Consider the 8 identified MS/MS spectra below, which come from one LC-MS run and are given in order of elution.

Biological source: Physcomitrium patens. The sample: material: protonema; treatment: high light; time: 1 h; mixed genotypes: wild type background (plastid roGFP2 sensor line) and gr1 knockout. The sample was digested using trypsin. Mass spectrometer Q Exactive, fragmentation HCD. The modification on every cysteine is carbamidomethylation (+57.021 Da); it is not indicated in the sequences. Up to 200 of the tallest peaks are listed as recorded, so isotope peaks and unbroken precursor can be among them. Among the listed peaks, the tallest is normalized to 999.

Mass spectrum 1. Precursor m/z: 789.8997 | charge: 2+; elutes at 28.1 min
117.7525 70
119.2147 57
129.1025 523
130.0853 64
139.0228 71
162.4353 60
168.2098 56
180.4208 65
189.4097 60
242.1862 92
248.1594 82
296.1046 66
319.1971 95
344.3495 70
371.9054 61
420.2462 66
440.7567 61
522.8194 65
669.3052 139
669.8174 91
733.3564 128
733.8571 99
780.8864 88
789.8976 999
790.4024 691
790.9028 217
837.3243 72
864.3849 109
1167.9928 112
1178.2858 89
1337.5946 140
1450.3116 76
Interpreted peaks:
mz,ion
789.8976,parent++
790.4024,parent++ iso1
129.1025,y1-H2O
790.9028,parent++ iso2
1337.5946,y12
669.3052,y12++
733.3564,y13++
864.3849,y8
733.8571,y13++ iso1
319.1971,y3
242.1862,b2
780.8864,parent-H2O++
248.1594,y2
420.2462,y4
130.0853,y1-NH3
First choice: LKEDTKEDAETATK
Assignment confidence: 90%
Molecular formula: C65H111N17O28
Source protein: Uncharacterized protein (LOC112293625, A9SIC8)
Observed mass: 1577.785 Da
Order not fixed by the main ion series: E3-K6, E7-E10, T13-K14

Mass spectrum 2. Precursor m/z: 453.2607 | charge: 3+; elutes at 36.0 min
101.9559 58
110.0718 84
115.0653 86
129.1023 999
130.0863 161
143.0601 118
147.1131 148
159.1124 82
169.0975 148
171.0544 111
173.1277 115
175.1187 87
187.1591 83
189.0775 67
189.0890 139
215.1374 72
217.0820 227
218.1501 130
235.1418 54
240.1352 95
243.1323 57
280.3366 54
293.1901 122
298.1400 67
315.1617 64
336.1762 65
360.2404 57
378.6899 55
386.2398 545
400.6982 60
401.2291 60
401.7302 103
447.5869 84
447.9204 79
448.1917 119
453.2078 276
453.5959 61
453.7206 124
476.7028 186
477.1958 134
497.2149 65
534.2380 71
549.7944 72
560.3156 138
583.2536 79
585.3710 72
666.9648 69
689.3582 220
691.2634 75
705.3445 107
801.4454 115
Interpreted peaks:
mz,ion
129.1023,y1-H2O
386.2398,y4
130.0863,y1-NH3
147.1131,y1
218.1501,y2
293.1901,y6++
801.4454,y8
240.1352,PAA internal
447.5869,parent-NH3+++
447.9204,parent-NH3+++ iso1
549.7944,y11-H2O++
585.3710,y6
401.2291,y8++
378.6899,b7-NH3++
First choice: KLESVTDAKPAAK
Assignment confidence: 90%
Molecular formula: C59H104N16O20
Source protein: Cytochrome b5 heme-binding domain-containing protein (LOC112274689, A0A7I4CBJ3)
Observed mass: 1356.760 Da
Order not fixed by the main ion series: K1-V5, T6-D7, A8-K9, P10-A11

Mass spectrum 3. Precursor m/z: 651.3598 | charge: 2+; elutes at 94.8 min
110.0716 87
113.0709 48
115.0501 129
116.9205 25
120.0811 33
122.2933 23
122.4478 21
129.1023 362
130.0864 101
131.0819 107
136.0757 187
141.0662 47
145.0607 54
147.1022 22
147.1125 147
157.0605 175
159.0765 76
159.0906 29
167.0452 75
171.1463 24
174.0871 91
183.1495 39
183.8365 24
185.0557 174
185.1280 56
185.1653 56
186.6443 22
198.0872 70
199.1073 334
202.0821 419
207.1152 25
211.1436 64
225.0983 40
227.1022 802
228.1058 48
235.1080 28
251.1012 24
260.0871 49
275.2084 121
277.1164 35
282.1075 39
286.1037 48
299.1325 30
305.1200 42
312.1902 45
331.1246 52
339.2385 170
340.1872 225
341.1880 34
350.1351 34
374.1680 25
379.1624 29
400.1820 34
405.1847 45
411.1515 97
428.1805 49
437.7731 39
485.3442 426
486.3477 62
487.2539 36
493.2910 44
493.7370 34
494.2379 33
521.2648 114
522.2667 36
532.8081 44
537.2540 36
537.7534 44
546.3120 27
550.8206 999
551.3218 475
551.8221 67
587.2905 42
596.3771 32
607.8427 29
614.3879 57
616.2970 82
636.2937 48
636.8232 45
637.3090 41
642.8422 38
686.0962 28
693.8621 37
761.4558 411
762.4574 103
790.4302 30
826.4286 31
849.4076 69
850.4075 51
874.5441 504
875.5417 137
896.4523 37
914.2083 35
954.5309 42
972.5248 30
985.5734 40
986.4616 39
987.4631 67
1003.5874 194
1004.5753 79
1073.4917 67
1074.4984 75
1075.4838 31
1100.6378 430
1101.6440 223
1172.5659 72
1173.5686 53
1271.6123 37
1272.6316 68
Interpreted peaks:
mz,ion
550.8206,y9++
227.1022,PE internal
874.5441,y7
551.3218,y9++ iso1
1100.6378,y9
485.3442,y4
202.0821,b2
761.4558,y6
129.1023,y1-H2O
199.1073,PE-CO internal
340.1872,PEI internal
1101.6440,y9 iso1
1003.5874,y8
185.0557,b2-NH3
339.2385,PLK internal
147.1125,y1
875.5417,y7 iso1
275.2084,y2
762.4574,y6 iso1
130.0864,y1-NH3
411.1515,b4-NH3
174.0871,a2
616.2970,PEIFE internal
551.8221,y9++ iso2
211.1436,PL internal
486.3477,y4 iso1
614.3879,y5
428.1805,b4
228.1058,PE internal iso1
493.2910,y8-H2O++
985.5734,y8-H2O
282.1075,b3-NH3
183.1495,PL-CO internal
437.7731,y7++
642.8422,parent-NH3++
487.2539,PEIF internal
277.1164,FE internal
341.1880,PEI internal iso1
400.1820,a4
120.0811,imm. F
596.3771,y5-H2O
299.1325,b3
607.8427,y10++
374.1680,FEP internal
First choice: SNPEIFEPLKK
Assignment confidence: 99%
Molecular formula: C60H96N14O18
Source protein: Carbonic anhydrase (LOC112284757, A0A2K1KBP3)
Observed mass: 1300.705 Da
Order not fixed by the main ion series: P8-L9
Likely also present: ASGDYAIVVSHNVDSGTTR [z=3] - b2 159.0765, b4 331.1246, y5 521.2648, y6 636.2937, y8 849.4076, y9 986.4616, y10 1073.4917, y11 1172.5659

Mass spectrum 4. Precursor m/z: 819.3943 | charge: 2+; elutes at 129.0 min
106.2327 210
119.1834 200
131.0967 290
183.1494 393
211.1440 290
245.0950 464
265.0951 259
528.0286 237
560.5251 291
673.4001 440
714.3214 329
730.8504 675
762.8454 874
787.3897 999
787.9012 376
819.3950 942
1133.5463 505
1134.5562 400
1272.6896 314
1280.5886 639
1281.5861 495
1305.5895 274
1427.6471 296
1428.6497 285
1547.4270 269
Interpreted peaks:
mz,ion
787.3897,parent-CH4SO++
819.3950,parent++
762.8454,y13++
730.8504,y13-CH4SO++
1280.5886,y11
1133.5463,y10
1281.5861,y11 iso1
245.0950,PM(ox) internal
673.4001,y6
1134.5562,y10 iso1
183.1494,a2
714.3214,y12++
1427.6471,y12
211.1440,b2
1428.6497,y12 iso1
First choice: LPM(ox)FGCQDSAQVLR
Assignment confidence: 90%
Molecular formula: C69H112N20O22S2
Observed mass: 1636.774 Da
Order not fixed by the main ion series: G5-D8, S9-R14

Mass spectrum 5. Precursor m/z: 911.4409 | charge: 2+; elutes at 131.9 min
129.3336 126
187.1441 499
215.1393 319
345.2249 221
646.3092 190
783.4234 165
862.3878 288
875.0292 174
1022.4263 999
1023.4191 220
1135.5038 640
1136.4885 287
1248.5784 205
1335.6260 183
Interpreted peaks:
mz,ion
1022.4263,y9
1135.5038,y10
187.1441,a2
215.1393,b2
862.3878,y8
345.2249,y3
1248.5784,y11
646.3092,y6
1335.6260,y12
783.4234,b8-NH3
First choice: TLGNTSLICTDGEDLGR
Assignment confidence: 99%
Molecular formula: C73H124N22O30S
Source protein: PPIase cyclophilin-type domain-containing protein (LOC112291725, A0A2K1JFZ6)
Observed mass: 1820.867 Da
Order not fixed by the main ion series: T1-L2, G3-T5, T10-D11, G12-D14, L15-R17

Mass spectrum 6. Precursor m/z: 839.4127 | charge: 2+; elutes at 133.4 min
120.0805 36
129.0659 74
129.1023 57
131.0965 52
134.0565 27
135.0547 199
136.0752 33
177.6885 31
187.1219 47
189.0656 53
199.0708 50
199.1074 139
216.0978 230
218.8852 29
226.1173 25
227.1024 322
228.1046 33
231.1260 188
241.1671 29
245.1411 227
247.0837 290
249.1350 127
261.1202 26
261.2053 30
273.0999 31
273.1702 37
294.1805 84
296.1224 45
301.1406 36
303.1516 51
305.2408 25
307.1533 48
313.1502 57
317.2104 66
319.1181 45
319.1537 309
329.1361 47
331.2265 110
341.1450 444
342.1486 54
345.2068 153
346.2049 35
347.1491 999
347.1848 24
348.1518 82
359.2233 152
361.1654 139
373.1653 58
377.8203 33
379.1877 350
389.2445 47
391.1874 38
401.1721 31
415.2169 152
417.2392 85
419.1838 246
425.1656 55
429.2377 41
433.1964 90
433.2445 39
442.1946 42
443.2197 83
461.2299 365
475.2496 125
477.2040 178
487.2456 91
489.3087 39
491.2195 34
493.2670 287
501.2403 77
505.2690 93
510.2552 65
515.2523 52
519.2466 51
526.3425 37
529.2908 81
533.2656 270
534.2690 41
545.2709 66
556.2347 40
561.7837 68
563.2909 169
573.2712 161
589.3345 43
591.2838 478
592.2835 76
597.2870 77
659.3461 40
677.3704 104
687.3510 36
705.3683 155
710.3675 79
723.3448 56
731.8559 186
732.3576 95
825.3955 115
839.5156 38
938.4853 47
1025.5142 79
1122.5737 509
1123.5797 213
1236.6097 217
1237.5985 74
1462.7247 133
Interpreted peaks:
mz,ion
1122.5737,y10
341.1450,NPE internal
461.2299,y8-NH3++
216.0978,b2
1236.6097,y11
1123.5797,y10 iso1
731.8559,y13++
825.3955,y7
732.3576,y13++ iso1
294.1805,y2
1025.5142,y9
710.3675,y6
597.2870,y5
561.7837,y10++
510.2552,y4
313.1502,b3
129.1023,y1-H2O
723.3448,y13-NH3++
425.1656,b4-NH3
342.1486,NPE internal iso1
199.0708,b2-NH3
938.4853,y8
296.1224,b3-NH3
442.1946,b4
556.2347,b5
120.0805,imm. F
First choice: TNPENPSIDLSSEFK
Assignment confidence: 90%
Molecular formula: C72H112N18O28
Source protein: UTP--glucose-1-phosphate uridylyltransferase (LOC112290168, A0A2K1L6A2)
Observed mass: 1676.811 Da
Order not fixed by the main ion series: T1-N2, S12-E13, F14-K15

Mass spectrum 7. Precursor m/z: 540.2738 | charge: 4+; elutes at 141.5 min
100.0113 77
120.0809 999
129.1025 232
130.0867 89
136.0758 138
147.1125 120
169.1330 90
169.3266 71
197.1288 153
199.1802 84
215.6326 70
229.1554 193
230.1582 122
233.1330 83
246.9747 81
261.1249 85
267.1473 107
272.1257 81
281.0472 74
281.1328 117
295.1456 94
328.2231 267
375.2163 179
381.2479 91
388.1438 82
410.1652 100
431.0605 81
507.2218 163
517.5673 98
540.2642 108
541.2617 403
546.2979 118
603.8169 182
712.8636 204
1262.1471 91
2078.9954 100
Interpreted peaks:
mz,ion
120.0809,imm. F
129.1025,y1-H2O
712.8636,y12++
603.8169,y10++
507.2218,b4
147.1125,y1
546.2979,y9++
267.1473,a2
410.1652,b3
295.1456,b2
130.0867,y1-NH3
First choice: FFDPLNFADTEDKKETLK
Assignment confidence: 90%
Molecular formula: C99H148N22O32
Source protein: Chlorophyll a-b binding protein, chloroplastic (LOC112289669, A9T2F8)
Observed mass: 2157.066 Da
Order not fixed by the main ion series: L5-N6, F7-A8, T10-L17

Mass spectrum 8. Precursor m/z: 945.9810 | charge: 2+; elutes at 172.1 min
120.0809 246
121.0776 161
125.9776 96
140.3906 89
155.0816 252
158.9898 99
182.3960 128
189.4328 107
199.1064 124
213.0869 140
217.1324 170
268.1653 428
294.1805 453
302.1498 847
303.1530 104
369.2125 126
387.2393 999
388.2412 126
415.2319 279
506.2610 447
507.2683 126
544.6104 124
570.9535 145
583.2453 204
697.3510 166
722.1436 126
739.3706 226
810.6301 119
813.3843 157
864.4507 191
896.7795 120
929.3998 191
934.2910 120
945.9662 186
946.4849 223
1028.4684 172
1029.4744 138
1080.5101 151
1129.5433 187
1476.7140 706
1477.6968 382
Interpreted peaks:
mz,ion
387.2393,a4
302.1498,b3
1476.7140,y14
294.1805,y2
506.2610,y4
268.1653,PGL internal
415.2319,b4
155.0816,PG internal
120.0809,imm. F
864.4507,y8
217.1324,a2
1080.5101,y10
213.0869,PD internal
388.2412,a4 iso1
507.2683,y4 iso1
303.1530,b3 iso1
First choice: FPGLPEGLTDTGSLPDFK
Assignment confidence: 90%
Molecular formula: C87H131N19O28
Source protein: Photolyase/cryptochrome alpha/beta domain-containing protein (LOC112280026, A0A2K1KTM8)
Observed mass: 1889.947 Da
Order not fixed by the main ion series: F1-G3, P5-L8, T9-D10, T11-L14, P15-D16, F17-K18